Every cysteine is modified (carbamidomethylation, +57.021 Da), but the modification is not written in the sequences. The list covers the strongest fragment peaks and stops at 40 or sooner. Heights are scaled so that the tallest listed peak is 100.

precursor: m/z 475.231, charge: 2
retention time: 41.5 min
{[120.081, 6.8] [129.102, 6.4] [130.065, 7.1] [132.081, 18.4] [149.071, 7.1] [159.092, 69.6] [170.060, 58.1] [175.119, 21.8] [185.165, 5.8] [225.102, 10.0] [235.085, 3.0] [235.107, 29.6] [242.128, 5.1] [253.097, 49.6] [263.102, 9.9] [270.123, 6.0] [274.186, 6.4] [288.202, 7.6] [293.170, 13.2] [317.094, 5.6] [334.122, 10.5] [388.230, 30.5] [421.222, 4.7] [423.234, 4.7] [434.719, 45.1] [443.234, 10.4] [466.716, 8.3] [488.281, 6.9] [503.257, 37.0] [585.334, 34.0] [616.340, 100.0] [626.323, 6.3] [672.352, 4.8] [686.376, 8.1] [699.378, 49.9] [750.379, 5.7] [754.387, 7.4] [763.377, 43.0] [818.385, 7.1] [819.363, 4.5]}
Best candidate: WM(+15.99)LDNVR, 99%
Theoretical neutral mass: 948.4487 Da | Explained intensity: 51% | Backbone bonds with an ion: 6 of 6 | Protein: Glycerol kinase 2 (GK2, Q14410)
Fragment annotation: {"159.092": "imm W", "175.119": "y1", "270.123": "b2-CH4SO", "274.186": "y2", "334.122": "b2", "388.230": "y3", "443.234": "precursor-CH4SO^2", "466.716": "precursor-NH3^2", "503.257": "y4", "616.340": "y5", "699.378": "y6-CH4SO", "763.377": "y6"}

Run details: Taxonomy: Homo sapiens. enzyme=trypsin. Tandem mass spectra were obtained by HCD.